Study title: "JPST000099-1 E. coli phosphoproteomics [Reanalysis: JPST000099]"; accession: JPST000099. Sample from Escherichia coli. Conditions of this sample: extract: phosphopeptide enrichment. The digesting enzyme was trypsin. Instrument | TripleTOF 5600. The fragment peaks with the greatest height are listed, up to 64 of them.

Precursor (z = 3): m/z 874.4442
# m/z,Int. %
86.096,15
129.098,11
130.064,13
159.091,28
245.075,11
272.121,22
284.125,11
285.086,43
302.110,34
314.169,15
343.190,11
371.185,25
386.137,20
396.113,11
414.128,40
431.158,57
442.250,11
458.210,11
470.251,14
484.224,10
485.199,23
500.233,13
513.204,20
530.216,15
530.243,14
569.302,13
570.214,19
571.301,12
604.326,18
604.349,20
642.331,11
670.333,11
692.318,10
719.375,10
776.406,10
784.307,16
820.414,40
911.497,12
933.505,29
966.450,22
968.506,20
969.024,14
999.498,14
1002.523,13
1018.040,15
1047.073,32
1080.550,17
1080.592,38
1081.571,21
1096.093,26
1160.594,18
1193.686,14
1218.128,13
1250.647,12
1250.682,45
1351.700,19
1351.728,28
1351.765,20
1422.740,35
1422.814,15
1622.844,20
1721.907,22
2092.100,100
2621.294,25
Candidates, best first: {"WDEVGVDVVAEATGLFLTDETARK": 0.99}
Elemental formula: C116H181N29O40
Error: +3.3 ppm
Intensity explained: 47%
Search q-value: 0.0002
Source protein: Glyceraldehyde-3-phosphate dehydrogenase A (gapA, P0A9B4)
Protein positions: 85-108
Species: Escherichia coli
Neutral mass: 2620.311 Da
Order not shown by the fragments: D7-V8, G14-L15, E20-K24
Fragment annotation: 86.096 (Imm-L/I), 159.091 (Imm-W), 302.110 (b2), 431.158 (b3), 530.216 (b4), 604.349 (y5), 719.375 (y6), 776.406 (y14++), 820.414 (y7), 933.505 (y8), 968.506 (y18++), 999.498 (b9), 1018.040 (y19++), 1080.550 (y9), 1096.093 (y21++), 1160.594 (y22++), 1218.128 (y23++), 1250.682 (y11), 1351.728 (y12), 1422.740 (y13), 1622.844 (y15), 1721.907 (y16), 2092.100 (y20)